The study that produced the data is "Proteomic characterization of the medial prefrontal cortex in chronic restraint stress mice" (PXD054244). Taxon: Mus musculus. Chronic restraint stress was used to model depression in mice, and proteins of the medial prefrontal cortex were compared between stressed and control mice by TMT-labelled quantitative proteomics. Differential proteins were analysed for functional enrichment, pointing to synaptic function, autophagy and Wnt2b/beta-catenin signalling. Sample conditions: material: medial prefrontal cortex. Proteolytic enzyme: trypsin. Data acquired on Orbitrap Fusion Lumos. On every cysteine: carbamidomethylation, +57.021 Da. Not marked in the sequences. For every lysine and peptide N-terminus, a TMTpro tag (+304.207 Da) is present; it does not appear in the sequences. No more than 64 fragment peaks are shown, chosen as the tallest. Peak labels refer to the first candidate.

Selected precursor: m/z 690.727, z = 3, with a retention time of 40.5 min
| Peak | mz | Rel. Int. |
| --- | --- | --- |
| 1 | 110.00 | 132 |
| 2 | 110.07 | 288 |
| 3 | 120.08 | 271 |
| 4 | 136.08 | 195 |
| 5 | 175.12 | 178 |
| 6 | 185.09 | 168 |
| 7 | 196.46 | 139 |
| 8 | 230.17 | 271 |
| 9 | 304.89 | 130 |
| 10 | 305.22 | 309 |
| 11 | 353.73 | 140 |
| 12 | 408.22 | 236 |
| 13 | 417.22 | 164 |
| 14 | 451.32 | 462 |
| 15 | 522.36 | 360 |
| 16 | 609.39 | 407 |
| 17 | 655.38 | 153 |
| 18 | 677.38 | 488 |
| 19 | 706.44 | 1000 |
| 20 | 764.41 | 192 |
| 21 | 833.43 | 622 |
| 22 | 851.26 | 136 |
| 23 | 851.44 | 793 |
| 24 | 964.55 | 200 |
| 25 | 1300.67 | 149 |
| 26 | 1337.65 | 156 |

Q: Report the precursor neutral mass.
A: 2069.159 Da, i.e. (m/z − 1.00728) × 3.

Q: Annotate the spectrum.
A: 451.32 (y(1) +K) | 522.36 (y(2) +A) | 609.39 (y(3) +S) | 706.44 (y(4) +P) | 353.73 (y(4)++) | 677.38 (b(4)) | 764.41 (b(5) +S) | 851.44 (b(6) +S) | 833.43 (b(6)-H2O) | 185.09 (PS internal) | 305.22 (tag ion)

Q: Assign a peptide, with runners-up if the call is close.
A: SLGDSSLATDLPSAK [0.99]